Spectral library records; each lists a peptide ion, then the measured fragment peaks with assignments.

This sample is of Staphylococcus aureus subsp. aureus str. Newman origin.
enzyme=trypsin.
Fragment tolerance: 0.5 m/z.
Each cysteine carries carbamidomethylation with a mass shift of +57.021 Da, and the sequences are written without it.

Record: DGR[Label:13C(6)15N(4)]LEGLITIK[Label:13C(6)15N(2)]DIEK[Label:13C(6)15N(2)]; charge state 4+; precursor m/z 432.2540
mass=187.18 intensity=4
mass=211.17 intensity=3
mass=212.62 intensity=2
mass=233.13 intensity=5
mass=261.21 intensity=4
mass=268.17 intensity=2
mass=273.44 intensity=2
mass=277.23 intensity=7
mass=291.05 intensity=10 ion=b5++
mass=321.19 intensity=4 ion=b3-H2O
mass=325.83 intensity=11
mass=339.27 intensity=4 ion=b3
mass=353.23 intensity=7
mass=362.36 intensity=9
mass=375.40 intensity=13
mass=382.56 intensity=9
mass=414.26 intensity=7
mass=417.16 intensity=8
mass=418.90 intensity=10
mass=419.93 intensity=6
mass=423.47 intensity=19
mass=466.35 intensity=4
mass=488.36 intensity=54 ion=y8++
mass=518.76 intensity=10 ion=y13+++ or b14-H2O+++
mass=537.74 intensity=19 ion=y14+++
mass=540.85 intensity=6
mass=544.80 intensity=5 ion=y9++
mass=564.38 intensity=18 ion=b5-NH3 or y10-H2O++
mass=573.46 intensity=100 ion=y10++
mass=581.32 intensity=6 ion=b5
mass=602.48 intensity=11
mass=603.56 intensity=5
mass=629.04 intensity=11 ion=y11-H2O++
mass=638.11 intensity=13 ion=y11++
mass=640.54 intensity=2
mass=648.50 intensity=8 ion=y5
mass=652.58 intensity=4
mass=694.56 intensity=2 ion=y12++
mass=733.59 intensity=3
mass=751.55 intensity=4 ion=b7
Probability correct: 99%